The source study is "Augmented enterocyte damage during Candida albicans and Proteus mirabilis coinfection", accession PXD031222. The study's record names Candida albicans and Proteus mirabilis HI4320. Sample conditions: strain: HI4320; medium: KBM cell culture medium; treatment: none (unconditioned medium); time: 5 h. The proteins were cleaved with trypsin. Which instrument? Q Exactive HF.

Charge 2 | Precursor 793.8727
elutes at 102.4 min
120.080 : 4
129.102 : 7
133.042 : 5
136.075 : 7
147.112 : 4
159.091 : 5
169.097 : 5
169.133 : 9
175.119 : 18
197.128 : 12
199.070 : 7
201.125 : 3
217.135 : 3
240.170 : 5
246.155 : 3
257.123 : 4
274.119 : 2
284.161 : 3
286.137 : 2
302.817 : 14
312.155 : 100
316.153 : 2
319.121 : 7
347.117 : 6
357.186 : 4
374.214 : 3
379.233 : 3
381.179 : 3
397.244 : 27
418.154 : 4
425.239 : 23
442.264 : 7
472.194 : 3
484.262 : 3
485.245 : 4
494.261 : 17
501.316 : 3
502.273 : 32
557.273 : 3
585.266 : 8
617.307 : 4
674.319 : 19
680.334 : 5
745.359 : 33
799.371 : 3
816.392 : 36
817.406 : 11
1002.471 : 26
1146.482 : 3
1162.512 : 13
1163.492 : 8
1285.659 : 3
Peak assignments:
* 133.042 = immonium C(cam)
* 159.091 = immonium W
* 169.133 = a2
* 175.119 = y1
* 197.128 = b2
* 246.155 = y2
* 257.123 = int(QQ)
* 274.119 = int(LC(+57.02))
* 284.161 = a3
* 286.137 = int(GDL)
* 312.155 = b3
* 319.121 = int(C(+57.02)W-28)
* 347.117 = int(C(+57.02)W)
* 357.186 = y3-17
* 374.214 = y3
* 397.244 = a4
* 418.154 = int(C(+57.02)WA)
* 425.239 = b4
* 484.262 = y4-18
* 485.245 = y4-17
* 502.273 = y4
* 557.273 = a5
* 585.266 = b5
* 617.307 = y5
* 674.319 = y6
* 745.359 = y7
* 799.371 = y8-17
* 816.392 = y8
* 1002.471 = y9
* 1162.512 = y10
Proposed peptides:
- (+26.02)-IGDLC(+57.02)WAAGDQQAR - 90%
Calculated monoisotopic mass: 1585.7307 Da
Precursor error: +0.1 ppm
Cleavages seen: 12 of 13
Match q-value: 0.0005
Source protein: Pyruvate dehydrogenase E1 component (aceE, B4F0Y8)
Stretches of unproven order: I1-G2